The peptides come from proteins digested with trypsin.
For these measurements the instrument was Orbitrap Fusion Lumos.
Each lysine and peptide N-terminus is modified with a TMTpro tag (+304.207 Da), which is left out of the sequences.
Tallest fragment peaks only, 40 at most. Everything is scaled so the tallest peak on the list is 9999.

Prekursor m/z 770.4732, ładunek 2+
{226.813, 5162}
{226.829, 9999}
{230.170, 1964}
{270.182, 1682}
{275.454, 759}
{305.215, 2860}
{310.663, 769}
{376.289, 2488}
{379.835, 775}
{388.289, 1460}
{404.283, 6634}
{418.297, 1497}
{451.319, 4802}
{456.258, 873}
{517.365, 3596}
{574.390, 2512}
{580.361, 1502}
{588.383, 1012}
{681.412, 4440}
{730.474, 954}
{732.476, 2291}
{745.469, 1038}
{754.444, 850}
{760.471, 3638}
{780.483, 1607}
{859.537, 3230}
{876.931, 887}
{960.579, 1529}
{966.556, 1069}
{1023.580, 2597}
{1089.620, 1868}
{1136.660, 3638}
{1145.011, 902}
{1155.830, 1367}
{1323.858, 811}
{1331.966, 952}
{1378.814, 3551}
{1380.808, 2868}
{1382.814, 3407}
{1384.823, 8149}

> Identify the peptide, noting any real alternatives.
VLGWVTEK
Confidence: confident
Close rivals: nothing close

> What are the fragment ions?
305.22 = cleaved tag, 376.29 = a1, 404.28 = b1, 451.32 = y1, 456.26 = int(LGWV), 517.37 = b2, 574.39 = b3, 580.36 = y2, 681.41 = y3, 732.48 = a4, 760.47 = b4, 780.48 = y4, 859.54 = b5, 960.58 = b6, 966.56 = y5, 1023.58 = y6, 1089.62 = b7, 1136.66 = y7

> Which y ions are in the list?
y1, y2, y3, y4, y5, y6 and y7.

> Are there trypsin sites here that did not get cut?
None were missed.

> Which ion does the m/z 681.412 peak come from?
m/z 681.412 represents y3, namely the last 3 residues (TEK), charge 1+.